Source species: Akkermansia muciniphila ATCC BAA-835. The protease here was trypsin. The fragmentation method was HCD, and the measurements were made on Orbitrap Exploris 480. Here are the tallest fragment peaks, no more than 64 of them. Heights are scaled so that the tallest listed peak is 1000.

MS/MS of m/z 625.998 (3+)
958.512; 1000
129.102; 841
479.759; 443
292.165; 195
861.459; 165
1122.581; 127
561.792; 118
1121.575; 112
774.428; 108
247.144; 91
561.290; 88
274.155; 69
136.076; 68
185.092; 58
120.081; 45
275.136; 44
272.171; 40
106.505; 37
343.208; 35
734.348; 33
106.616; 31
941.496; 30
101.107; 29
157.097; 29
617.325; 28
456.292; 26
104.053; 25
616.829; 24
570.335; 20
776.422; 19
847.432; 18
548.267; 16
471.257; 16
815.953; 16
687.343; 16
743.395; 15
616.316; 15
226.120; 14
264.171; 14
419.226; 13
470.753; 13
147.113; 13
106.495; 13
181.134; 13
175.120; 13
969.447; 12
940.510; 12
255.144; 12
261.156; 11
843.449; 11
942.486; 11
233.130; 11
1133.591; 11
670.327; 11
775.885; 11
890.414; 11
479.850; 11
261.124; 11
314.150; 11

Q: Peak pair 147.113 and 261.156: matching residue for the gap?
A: Measured gap 114.043 versus residue mass 114.043: a match to asparagine (N).

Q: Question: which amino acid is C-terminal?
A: Lysine (K).

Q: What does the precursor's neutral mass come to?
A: M = (m/z − 1.00728) × 3 = 1874.972 Da.

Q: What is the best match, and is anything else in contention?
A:
  MNKQQLASKIWESANK (very high, 99%)

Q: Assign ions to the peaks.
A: 101.107 immonium K; 104.053 immonium M; 129.102 y(1)-H2O+; 147.113 y(1)+; 261.156 y(2)+; 419.226 y(4)+; 479.759 y(8)-NH3++; 548.267 y(5)+; 734.348 y(6)+; 743.395 b(6)+; 815.953 y(14)++; 847.432 y(7)+; 958.512 y(8)-NH3+; 1133.591 y(10)+
Probable co-eluting peptide: KYPSFGNLAPR (2+), giving 175.120 y(1)+; 272.171 y(2)+; 292.165 b(2)+; 343.208 y(3)+; 456.292 y(4)+; 570.335 y(5)+; 774.428 y(7)+; 861.459 y(8)+; 1121.575 y(10)+